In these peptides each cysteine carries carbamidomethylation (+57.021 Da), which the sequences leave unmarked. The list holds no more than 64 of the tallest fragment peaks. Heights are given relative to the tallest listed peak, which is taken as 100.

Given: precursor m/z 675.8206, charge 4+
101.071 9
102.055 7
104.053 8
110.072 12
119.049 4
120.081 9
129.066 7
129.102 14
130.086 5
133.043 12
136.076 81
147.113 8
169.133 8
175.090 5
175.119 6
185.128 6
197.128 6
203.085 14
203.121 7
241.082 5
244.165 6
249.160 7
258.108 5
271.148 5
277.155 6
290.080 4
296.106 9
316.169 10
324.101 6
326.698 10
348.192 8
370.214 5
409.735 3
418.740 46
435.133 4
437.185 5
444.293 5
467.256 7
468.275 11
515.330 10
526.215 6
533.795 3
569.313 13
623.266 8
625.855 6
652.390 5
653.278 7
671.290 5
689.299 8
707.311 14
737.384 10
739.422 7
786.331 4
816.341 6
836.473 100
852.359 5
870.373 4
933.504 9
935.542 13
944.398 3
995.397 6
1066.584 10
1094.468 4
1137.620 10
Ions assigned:
175.12: y1 +R
444.29: y4 +VVA
515.33: y5 +A
652.39: y6 +H
326.70: y6++
739.42: y7 +S
370.21: y7++
836.47: y8 +P
418.74: y8++
935.54: y9 +V
468.28: y9++
1066.58: y10 +M
533.80: y10++
1137.62: y11 +A
569.31: y11++
625.86: y12++ +L
707.31: b5
870.37: b6 +Y
409.74: y8-H2O++
689.30: b5-H2O
852.36: b6-H2O
169.13: internal VP-CO
175.09: internal AM-CO
185.13: internal LA
197.13: internal VP
203.09: internal AM
249.16: internal YL-CO
258.11: internal QE
277.16: internal YL
290.08: internal EC
296.11: internal CY-CO
316.17: internal LAM
324.10: internal CY
348.19: internal YLA
437.19: internal CYL
101.07: immonium Q
102.06: immonium E
104.05: immonium M
110.07: immonium H
133.04: immonium C(cam)
136.08: immonium Y
Proposed peptide: K[+162.0528]SVDDYQECYLAMVPSHAVVAR (prob. 55%)
Measured neutral mass: 2699.253 Da

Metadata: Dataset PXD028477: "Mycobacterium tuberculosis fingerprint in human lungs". Species listed for the study: Homo sapiens and Mycobacterium tuberculosis H37Rv. Recorded for this sample: material: exhaled breath condensate; extract: total protein, trypsin digest. The peptides come from proteins digested with trypsin. The instrument was Q Exactive HF-X.